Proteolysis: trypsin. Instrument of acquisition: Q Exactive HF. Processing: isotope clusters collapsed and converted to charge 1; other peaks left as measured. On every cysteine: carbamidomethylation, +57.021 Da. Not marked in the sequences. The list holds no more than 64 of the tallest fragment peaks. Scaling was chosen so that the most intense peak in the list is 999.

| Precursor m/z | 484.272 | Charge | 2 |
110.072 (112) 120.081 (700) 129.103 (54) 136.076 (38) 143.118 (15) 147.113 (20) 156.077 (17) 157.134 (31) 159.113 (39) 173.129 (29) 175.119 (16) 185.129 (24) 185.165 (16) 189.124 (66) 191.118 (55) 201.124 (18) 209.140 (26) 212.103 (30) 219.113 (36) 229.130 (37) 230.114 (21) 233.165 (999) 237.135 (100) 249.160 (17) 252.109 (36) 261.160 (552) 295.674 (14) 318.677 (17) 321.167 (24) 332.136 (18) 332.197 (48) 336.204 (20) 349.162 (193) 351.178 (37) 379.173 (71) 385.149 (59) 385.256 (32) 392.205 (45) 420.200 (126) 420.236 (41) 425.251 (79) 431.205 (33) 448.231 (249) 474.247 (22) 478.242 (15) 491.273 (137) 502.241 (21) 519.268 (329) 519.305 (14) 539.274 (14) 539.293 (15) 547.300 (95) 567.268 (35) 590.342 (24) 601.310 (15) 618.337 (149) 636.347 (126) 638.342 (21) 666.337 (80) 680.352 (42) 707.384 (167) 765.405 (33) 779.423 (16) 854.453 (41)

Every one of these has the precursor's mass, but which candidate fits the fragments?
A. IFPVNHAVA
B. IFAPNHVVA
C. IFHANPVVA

B, namely IFAPNHVVA.

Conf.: high, 99%
Peak annotations: imm. H (110.072); imm. F (120.081); y(2)+ (189.124); internal FA-CO (191.118); internal HV-CO (209.140); internal PN (212.103); internal FA (219.113); a(2)+ (233.165); internal HV (237.135); internal NH (252.109); b(2)+ (261.160); y(6)++ (318.677); b(3)+ (332.197); internal HVV (336.204); internal PNH (349.162); internal NHV (351.178); internal APNH (420.200); y(4)+ (425.251); internal PNHV (448.231); y(5)+ (539.293); internal PNHVV (547.300); y(6)+ (636.347); b(6)+ (680.352); y(7)+ (707.384); b(7)+ (779.423); y(8)+ (854.453)